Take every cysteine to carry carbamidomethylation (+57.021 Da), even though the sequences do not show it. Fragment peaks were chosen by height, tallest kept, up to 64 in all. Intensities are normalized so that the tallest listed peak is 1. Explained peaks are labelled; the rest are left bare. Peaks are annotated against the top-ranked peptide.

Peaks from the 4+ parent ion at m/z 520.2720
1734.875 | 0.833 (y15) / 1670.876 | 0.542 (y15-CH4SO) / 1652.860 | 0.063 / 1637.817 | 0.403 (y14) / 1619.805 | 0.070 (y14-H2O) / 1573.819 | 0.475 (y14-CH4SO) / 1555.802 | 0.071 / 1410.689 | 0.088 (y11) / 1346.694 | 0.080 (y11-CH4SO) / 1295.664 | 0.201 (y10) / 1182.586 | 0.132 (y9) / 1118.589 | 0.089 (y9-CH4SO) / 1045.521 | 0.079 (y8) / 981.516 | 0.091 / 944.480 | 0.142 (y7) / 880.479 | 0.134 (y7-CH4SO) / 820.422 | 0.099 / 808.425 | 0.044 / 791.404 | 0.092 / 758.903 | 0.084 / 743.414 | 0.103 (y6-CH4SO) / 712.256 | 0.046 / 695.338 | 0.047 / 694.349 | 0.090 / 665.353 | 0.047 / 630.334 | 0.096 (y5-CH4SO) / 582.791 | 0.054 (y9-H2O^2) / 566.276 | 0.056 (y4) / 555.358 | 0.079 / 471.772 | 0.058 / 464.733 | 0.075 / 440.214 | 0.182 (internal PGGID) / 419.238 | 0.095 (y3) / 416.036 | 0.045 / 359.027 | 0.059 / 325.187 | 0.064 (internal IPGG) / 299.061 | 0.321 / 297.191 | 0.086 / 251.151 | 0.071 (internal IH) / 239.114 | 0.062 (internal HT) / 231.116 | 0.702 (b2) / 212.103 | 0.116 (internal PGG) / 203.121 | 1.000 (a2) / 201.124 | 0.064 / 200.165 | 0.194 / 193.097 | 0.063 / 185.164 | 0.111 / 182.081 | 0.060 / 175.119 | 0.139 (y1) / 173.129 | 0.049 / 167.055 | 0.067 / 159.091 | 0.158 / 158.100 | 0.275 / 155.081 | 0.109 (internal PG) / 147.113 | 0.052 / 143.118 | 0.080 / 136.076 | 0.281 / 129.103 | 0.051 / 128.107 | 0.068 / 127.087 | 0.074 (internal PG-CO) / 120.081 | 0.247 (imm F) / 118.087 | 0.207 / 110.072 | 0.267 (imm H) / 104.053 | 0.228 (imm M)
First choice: MVIPGGIDIHTHLQM[Oxidation]PFR
Certainty: almost certain
Monoisotopic mass: 2077.0601 Da | Precursor error: -0.6 ppm | Intensity explained: 68% | Cleavages seen: 11 of 17 | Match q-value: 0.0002 | Protein: Dihydropyrimidinase-related protein 3 (dpysl3, Q52PJ5) | Position in protein: 64-81 | Order not fixed by the main ion series: M1-V2, G5-I7, H12-Q14, P16-F17

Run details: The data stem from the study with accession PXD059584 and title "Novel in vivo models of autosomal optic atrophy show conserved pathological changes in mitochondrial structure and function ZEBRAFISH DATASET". The sample was taken from Danio rerio. Experimental condition: material: larval heads. Protein cleavage by trypsin. The measurements were made on Q Exactive. Fragments with a clear isotope pattern were recalculated as singly charged ions.